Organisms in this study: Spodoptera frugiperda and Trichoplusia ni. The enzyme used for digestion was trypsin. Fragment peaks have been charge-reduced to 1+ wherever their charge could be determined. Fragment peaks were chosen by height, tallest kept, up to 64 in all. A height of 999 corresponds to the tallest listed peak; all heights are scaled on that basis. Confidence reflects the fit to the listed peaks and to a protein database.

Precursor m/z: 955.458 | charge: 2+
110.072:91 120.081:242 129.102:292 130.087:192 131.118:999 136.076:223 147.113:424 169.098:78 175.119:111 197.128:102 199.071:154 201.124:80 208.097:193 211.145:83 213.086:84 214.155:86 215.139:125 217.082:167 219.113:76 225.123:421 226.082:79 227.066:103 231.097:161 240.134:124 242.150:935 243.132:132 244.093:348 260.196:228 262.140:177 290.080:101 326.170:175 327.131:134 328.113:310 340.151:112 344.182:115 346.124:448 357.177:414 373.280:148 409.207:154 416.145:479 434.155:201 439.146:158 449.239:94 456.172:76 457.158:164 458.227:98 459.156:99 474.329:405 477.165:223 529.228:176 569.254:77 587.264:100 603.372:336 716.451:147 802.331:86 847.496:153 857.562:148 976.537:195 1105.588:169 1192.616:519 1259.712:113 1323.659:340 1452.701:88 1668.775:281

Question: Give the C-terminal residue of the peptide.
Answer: Lysine (K)

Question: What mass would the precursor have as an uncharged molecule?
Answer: The calculation (m/z − 1.00728) × 2 returns 1908.901 Da.

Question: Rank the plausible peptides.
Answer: LQDTEMSEEMIETLLK 99%

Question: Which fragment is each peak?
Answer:
- y1-H2O, 129.102
- y1-NH3, 130.087
- y1, 147.113
- internal TL-H2O, 197.128
- internal DT-H2O, 199.071
- internal TE-H2O, 213.086
- a2, 214.155
- internal TL, 215.139
- internal DT, 217.082
- b2-NH3, 225.123
- internal TE, 231.097
- b2, 242.150
- internal IE, 243.132
- internal QD, 244.093
- y2, 260.196
- internal IET-H2O, 326.170
- internal DTE-H2O, 328.113
- b3-NH3, 340.151
- internal IET, 344.182
- internal DTE, 346.124
- b3, 357.177
- y3, 373.280
- b4, 458.227
- y4, 474.329
- internal DTEM, 477.165
- b5-H2O, 569.254
- b5, 587.264
- y5, 603.372
- y6, 716.451
- y7, 847.496
- y8, 976.537
- y9, 1105.588
- y10, 1192.616
- y11, 1323.659
- y12, 1452.701
- y14, 1668.775

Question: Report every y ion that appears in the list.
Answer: y1, y2, y3, y4, y5, y6, y7, y8, y9, y10, y11, y12 and y14.

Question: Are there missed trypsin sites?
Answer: Zero missed sites.

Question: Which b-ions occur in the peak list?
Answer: b2, b3, b4 and b5.